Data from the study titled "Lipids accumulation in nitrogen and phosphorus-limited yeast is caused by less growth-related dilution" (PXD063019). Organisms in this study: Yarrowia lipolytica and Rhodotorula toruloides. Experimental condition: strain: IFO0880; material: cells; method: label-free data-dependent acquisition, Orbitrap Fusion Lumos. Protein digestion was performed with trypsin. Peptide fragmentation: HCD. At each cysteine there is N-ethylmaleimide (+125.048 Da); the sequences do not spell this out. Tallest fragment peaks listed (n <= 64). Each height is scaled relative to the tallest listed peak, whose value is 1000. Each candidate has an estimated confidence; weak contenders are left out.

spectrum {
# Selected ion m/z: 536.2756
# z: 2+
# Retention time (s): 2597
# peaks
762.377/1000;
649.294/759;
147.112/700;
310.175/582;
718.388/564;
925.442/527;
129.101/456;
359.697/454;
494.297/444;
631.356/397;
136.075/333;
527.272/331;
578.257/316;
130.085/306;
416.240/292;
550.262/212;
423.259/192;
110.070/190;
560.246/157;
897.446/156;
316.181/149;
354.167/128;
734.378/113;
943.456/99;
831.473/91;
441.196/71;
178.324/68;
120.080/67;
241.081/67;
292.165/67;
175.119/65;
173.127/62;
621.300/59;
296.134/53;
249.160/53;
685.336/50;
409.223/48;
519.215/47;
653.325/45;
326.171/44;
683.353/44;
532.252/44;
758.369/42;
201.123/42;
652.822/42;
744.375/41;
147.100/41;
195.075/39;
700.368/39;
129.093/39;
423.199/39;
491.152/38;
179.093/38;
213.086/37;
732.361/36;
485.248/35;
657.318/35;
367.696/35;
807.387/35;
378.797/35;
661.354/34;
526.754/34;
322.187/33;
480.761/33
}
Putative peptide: (pyro)-QELSHALYK [confident, 99%]
PTMs: cyclisation to pyroglutamate on the N-terminus
Calculated mass: 1070.5397 Da
Share of listed intensity explained: 88%
Measured neutral mass: 1070.537 Da
What each peak is: 762.38 = b7+, 649.29 = b6+, 147.11 = y1+, 310.18 = y2+, 718.39 = y6+, 925.44 = b8+, 129.10 = y1-H2O+, 359.70 = y6++, 494.30 = y4+, 631.36 = y5+, 136.08 = imm. Y, 527.27 = precursor-H2O++, 578.26 = b5+, 130.09 = y1-NH3+, 416.24 = y7++, 550.26 = a5+, 423.26 = y3+, 110.07 = imm. H, 560.25 = b5-H2O+, 897.45 = a8+, 316.18 = y5++, 354.17 = b3+, 734.38 = a7+, 831.47 = y7+, 441.20 = b4+, 241.08 = b2+, 292.17 = y2-H2O+, 173.13 = LS-CO internal, 621.30 = a6+, 296.13 = SHA internal, 326.17 = a3+, 201.12 = LS internal, 213.09 = a2+, 485.25 = HALY internal, 322.19 = HAL internal, 480.76 = y8++